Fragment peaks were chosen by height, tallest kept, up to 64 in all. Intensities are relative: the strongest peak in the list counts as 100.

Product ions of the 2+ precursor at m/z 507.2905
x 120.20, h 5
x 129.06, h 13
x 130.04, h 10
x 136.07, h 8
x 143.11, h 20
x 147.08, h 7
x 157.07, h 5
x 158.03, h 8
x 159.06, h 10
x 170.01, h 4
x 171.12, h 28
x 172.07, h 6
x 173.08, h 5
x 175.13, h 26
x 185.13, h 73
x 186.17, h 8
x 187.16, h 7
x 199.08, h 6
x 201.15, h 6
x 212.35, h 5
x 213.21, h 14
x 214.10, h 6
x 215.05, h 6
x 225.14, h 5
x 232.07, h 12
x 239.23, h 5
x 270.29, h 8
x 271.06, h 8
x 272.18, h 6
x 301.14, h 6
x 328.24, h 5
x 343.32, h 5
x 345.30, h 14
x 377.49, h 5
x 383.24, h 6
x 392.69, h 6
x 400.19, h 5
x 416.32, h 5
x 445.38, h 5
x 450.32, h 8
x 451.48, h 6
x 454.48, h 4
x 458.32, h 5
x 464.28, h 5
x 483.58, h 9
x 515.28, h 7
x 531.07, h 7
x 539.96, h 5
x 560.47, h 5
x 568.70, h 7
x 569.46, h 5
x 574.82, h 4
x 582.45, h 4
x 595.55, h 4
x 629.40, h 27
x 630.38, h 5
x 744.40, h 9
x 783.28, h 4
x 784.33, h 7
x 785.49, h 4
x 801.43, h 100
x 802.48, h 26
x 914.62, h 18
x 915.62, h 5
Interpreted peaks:
- y1 +R, 175.13
- y3 +GL, 345.30
- y4 +I, 458.32
- y5 +G, 515.28
- y6 +N, 629.40
- y7 +D, 744.40
- y8 +G, 801.43
- y9 +L, 914.62
- b2 +VL, 213.21
- b3 +G, 270.29
- y1-NH3, 158.03
- y3-NH3, 328.24
- a2, 185.13
- y6 isotope, 630.38
- y8 isotope, 802.48
- y9 isotope, 915.62
Putative peptide: VLGDNGIGLR
ID confidence: 99%
Other candidates: n/a
Modified residues: none; Molecular formula: C43H76N14O14; Calculated monoisotopic mass: 1012.5665 Da; Backbone bonds with an ion: 8 of 9; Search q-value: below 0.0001; Protein match: NAD kinase (ppnK, I7FN33); Protein positions: 28-37; Organism: Mycolicibacterium smegmatis; Neutral mass: 1012.566 Da; Order taken from the database: G8-L9

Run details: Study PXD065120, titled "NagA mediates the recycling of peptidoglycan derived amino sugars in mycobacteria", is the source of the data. Species: Mycolicibacterium smegmatis. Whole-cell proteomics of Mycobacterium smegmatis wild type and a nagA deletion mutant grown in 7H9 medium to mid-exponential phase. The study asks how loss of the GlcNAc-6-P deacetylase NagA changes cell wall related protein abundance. Conditions of this sample: material: whole cells; medium: Middlebrook 7H9; time: mid-exponential phase (OD600 0.8); genotype: wild type. Proteolysis was carried out with trypsin. The measurements were made on Orbitrap Fusion. Low-resolution MS/MS; allow 0.5 m/z on fragment masses.